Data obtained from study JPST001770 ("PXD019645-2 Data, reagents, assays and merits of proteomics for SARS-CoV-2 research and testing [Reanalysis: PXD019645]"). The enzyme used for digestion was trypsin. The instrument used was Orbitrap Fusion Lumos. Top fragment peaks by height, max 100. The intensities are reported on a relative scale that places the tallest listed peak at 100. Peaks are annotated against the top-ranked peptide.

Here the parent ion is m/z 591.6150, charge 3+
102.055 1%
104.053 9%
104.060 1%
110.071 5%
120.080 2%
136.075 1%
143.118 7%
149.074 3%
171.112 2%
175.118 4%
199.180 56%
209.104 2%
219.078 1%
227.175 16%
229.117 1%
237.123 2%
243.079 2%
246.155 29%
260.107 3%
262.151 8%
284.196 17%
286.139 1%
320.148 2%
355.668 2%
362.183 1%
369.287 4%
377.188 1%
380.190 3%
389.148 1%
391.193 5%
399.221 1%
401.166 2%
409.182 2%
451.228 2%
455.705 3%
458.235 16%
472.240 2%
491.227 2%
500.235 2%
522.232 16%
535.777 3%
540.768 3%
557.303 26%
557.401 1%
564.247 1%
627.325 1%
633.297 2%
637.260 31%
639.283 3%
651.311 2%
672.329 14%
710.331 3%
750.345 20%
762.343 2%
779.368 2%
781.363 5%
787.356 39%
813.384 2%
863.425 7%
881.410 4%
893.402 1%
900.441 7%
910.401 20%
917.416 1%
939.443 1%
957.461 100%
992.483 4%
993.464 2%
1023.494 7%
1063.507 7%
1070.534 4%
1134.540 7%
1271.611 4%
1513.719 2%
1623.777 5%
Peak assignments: 175.118 y1 +R | 262.151 y2 +S | 391.193 y3 +E | 522.232 y4 +M | 637.260 y5 +D | 750.345 y6 +L | 863.425 y7 +I | 992.483 y8 +E | 1063.507 y9 +A | 1134.540 y10 +A | 1271.611 y11 +H | 1513.719 y13 +EL | 260.107 b2 +MQ | 389.148 b3 +E | 639.283 b5 +LH | 320.148 b5^2+ | 710.331 b6 +A | 355.668 b6^2+ | 781.363 b7 +A | 910.401 b8 +E | 455.705 b8^2+ | 1023.494 b9 +I | 1623.777 y14-H2O | 243.079 b2-NH3 | 362.183 int ELH-H2O | 380.190 int ELH | 409.182 int HAAE | 451.228 int ELHA | 102.055 imm(E) | 104.053 imm(M) | 110.071 imm(H)
ID: MQELHAAEILDMESR [99%]
Modifications: none; Molecular formula: C73H121N21O26S2; Precursor error: -0.1 ppm; Explained intensity: 33%; Backbone bonds with an ion: 13 of 14; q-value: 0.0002; Measured neutral mass: 1771.823 Da; Order taken from the database: M1-Q2